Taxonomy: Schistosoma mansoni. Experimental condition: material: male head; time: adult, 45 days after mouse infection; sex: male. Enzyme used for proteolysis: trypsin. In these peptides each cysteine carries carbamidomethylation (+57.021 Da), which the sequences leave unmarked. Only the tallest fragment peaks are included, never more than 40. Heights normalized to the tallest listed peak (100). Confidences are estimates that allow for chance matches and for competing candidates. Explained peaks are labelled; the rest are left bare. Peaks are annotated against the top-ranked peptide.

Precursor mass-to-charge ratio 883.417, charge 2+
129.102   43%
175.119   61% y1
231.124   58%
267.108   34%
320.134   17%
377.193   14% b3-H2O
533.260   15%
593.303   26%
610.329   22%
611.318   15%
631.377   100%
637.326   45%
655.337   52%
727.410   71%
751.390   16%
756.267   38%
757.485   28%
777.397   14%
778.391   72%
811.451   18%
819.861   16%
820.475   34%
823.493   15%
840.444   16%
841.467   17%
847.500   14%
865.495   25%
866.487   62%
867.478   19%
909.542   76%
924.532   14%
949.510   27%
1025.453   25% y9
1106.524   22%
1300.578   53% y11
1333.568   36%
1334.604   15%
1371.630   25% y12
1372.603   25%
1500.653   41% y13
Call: KHEAFQSDMTAHHAR (prob. 0.90)
Modified residues: none
Monoisotopic mass: 1764.8114 Da
Share of listed intensity explained: 16%
Bonds covered: 5 of 14
Observed mass: 1764.819 Da